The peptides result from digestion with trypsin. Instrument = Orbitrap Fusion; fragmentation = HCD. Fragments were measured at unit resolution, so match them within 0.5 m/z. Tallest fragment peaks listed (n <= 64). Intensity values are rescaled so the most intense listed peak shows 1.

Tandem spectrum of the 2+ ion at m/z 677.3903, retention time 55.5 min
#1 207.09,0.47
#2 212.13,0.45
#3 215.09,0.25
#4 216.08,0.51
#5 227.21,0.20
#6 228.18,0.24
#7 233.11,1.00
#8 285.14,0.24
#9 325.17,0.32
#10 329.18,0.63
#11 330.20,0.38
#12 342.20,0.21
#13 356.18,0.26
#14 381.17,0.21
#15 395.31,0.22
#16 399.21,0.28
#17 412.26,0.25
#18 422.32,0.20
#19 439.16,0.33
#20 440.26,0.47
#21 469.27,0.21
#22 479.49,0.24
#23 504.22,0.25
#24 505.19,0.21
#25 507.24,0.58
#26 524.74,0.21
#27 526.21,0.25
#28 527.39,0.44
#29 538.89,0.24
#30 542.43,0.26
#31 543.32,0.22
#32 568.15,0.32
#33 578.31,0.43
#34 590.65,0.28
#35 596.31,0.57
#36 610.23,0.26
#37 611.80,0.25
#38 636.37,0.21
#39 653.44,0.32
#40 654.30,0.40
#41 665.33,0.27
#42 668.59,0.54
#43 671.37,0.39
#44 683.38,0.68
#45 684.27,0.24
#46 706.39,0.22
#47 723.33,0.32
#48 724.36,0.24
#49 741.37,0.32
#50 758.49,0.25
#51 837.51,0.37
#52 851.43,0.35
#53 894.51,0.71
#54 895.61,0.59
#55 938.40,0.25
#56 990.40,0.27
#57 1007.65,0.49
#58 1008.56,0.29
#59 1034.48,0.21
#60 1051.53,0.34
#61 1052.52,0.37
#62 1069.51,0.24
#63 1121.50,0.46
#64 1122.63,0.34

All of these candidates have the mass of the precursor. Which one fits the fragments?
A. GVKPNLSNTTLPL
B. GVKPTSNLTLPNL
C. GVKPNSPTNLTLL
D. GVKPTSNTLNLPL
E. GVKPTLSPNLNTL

Pick E, GVKPTLSPNLNTL. How many b and y ions does each candidate match? 5 for A, 6 for B, 6 for C, 6 for D and 13 for E.

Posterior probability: 99%
Peak annotations: 215.09 y2-H2O, 233.11 y2, 285.14 b3, 342.20 b7++, 578.31 b6-H2O, 596.31 b6, 611.80 b12++, 665.33 b7-H2O, 668.59 precursor-H2O++, 671.37 y6, 683.38 b7, 684.27 b7 isotope, 758.49 y7, 894.51 b9, 1007.65 b10, 1008.56 b10 isotope, 1069.51 y10, 1121.50 b11, 1122.63 b11 isotope